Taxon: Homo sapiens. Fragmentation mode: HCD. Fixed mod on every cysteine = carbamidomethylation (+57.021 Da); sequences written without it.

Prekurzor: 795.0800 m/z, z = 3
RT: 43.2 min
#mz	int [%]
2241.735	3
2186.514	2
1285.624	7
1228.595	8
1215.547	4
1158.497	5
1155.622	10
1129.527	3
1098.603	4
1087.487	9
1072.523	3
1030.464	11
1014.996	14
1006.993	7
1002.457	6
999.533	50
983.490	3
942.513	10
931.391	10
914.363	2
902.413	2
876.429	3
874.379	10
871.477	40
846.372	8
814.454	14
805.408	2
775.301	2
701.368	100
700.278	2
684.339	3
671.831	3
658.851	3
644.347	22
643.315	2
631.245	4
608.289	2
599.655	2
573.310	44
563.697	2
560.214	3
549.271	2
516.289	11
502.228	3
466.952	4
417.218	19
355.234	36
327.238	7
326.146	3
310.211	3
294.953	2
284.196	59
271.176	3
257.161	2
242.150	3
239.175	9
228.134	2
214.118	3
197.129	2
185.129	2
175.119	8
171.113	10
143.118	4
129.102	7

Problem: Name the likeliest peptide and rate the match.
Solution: GLLAPGGNSM[+15.9949]ASGVGVGAGLGAGVNQR
Match probability: 99%

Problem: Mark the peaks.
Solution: a2 (143.118) | b2 (171.113) | y1 (175.119) | internal LA (185.129) | internal VN (214.118) | internal VGA (228.134) | internal AGL (242.150) | b3 (284.196) | internal PGGN (326.146) | a4 (327.238) | b4 (355.234) | y3 (417.218) | y4 (516.289) | internal PGGNSM[+15.9949] (560.214) | y5 (573.310) | y6 (644.347) | y7-NH3 (684.339) | y7 (701.368) | y8 (814.454) | y9 (871.477) | y10 (942.513) | y11 (999.533) | y23^2+ (1014.996) | y12 (1098.603) | b13 (1129.527) | y13 (1155.622) | b14 (1228.595) | b15 (1285.624)

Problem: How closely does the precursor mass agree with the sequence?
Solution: Error +4.5 ppm vs. calculated m/z 795.0764.

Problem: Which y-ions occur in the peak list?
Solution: y1, y3, y4, y5, y6, y7, y8, y9, y10, y11, y12, y13 and y23.